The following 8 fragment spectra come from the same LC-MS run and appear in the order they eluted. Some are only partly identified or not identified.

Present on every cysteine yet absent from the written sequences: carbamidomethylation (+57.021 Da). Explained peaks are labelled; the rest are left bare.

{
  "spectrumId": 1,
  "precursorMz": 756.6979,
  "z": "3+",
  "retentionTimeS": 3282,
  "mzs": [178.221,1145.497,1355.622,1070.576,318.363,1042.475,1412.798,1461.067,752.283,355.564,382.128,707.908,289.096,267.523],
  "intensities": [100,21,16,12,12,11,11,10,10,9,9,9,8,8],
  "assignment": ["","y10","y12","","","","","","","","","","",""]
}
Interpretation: GK(+114.04)PVEKCPLSGACYSPEFK (0.30); else GKPVEK(+114.04)CPLSGACYSPEFK (0.25); else anything else (0.45)
Same sequence; the site is what is uncertain.

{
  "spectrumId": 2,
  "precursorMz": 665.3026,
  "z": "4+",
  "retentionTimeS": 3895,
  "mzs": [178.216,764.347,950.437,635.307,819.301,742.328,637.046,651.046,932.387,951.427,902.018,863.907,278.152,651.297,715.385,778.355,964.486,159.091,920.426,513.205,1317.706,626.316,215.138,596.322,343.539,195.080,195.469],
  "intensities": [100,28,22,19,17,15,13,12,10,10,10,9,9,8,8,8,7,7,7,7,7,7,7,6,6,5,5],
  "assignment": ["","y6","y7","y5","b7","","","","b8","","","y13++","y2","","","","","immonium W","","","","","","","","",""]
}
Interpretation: KDDTDDEIAKYDGK(+114.04)WEVEEMK (0.60); else KDDTDDEIAK(+114.04)YDGKWEVEEMK (0.30)
Same sequence; the site is what is uncertain.
Protein match: Calnexin (CANX, P27824)

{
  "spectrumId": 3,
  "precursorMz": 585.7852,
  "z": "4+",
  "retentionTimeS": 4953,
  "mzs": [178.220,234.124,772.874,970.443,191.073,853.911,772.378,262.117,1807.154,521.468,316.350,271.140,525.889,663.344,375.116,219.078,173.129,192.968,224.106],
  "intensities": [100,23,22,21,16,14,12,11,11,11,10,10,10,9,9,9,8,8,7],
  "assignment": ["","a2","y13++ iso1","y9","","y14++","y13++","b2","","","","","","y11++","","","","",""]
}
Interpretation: NFATSLYSMIK(+114.04)GDTSGDYKK (0.85); else anything else (0.15)
Protein match: Annexin A5 (ANXA5, P08758)
Residues whose order the peaks leave open: N1-F2, A3-L6, S8-M9, I10-K11, G12-K20

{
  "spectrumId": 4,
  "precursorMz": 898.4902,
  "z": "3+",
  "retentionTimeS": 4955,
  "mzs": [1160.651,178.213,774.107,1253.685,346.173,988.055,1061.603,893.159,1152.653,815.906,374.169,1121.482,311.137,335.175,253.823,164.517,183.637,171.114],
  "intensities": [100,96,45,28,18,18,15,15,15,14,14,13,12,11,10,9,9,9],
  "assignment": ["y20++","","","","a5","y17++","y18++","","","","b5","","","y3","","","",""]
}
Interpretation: STGGAPTFNVTVTK(+114.04)TDKTLVLLMGK (0.30); else STGGAPTFNVTVTKTDK(+114.04)TLVLLMGK (0.30); else anything else (0.40)
Same sequence; the site is what is uncertain.

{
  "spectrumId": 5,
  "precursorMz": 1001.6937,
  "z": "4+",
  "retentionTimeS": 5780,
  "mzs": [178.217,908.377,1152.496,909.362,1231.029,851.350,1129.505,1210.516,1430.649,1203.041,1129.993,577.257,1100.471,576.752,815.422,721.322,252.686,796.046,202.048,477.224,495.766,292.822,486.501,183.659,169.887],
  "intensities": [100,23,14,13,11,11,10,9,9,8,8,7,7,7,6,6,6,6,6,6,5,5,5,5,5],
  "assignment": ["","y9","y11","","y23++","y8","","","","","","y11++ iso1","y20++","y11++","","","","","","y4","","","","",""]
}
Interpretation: GIGMGNIGPAGMGMEGIGFGINK(+114.04)MGGM(+15.99)EGPFGGGMENMGR (0.20); else GIGMGNIGPAGMGMEGIGFGINK(+114.04)M(+15.99)GGMEGPFGGGMENMGR (0.20); else GIGM(+15.99)GNIGPAGMGMEGIGFGINK(+114.04)MGGMEGPFGGGMENMGR (0.05); else GIGMGNIGPAGM(+15.99)GMEGIGFGINK(+114.04)MGGMEGPFGGGMENMGR (0.05); else anything else (0.50)
Same sequence; the site is what is uncertain.

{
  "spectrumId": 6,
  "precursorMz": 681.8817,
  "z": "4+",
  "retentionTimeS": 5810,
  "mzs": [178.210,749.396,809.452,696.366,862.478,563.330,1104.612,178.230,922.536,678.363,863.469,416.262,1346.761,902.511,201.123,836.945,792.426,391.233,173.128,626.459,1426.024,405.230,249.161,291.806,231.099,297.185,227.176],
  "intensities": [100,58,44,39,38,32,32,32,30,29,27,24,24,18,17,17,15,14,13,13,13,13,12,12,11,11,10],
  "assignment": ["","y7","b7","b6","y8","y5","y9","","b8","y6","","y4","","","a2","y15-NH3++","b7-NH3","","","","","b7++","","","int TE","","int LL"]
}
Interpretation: DLKPQNLLINTEGAIK(+114.04)LADFGLAR (0.90)
Protein match: Cyclin-dependent kinase 2 (CDK2, P24941)
Residues whose order the peaks leave open: D1-N6, I9-I15, G21-R24

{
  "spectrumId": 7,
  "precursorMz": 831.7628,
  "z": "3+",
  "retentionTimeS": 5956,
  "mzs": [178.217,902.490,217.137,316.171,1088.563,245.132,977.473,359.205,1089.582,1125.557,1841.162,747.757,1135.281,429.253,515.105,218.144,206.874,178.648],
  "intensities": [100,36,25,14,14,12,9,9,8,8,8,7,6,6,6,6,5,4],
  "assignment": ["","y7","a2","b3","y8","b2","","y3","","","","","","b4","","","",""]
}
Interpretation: MIAILTENYGGK(+114.04)WPFWLSPR (0.90)
Protein match: Threonine--tRNA ligase 1, cytoplasmic (TARS1, P26639)
Residues whose order the peaks leave open: M1-I2, L5-K12, P14-L17, S18-R20

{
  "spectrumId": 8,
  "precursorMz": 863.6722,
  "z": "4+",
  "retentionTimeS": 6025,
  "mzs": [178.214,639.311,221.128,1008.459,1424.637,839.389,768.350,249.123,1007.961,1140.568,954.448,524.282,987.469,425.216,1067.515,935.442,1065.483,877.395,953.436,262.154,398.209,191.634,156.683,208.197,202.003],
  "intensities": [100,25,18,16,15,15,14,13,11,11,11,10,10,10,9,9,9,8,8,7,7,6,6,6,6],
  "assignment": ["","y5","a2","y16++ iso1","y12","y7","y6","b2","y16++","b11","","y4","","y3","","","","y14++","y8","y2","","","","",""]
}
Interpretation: TFTYLLGSDAAALLFNSK(+114.04)NEDLNAEDVYSR (0.90)
Protein match: Lanosterol 14-alpha demethylase (CYP51A1, Q16850)
Residues whose order the peaks leave open: T1-F2, T3-A11, A12-L14, F15-N16, S17-K18, N19-L22, S29-R30

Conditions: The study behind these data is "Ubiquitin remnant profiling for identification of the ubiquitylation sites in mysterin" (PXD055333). Origin (species): Homo sapiens. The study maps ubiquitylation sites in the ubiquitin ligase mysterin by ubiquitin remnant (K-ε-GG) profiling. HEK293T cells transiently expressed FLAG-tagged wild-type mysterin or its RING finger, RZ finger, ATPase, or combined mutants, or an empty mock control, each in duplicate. Conditions of this sample: strain: HEK293T; material: cells; genotype: mysterin RZ finger mutant (H4509A) overexpression; extract: K-ε-GG ubiquitin remnant peptide enrichment. Proteolysis: trypsin. Spectra from Orbitrap Fusion Lumos, fragmentation method HCD.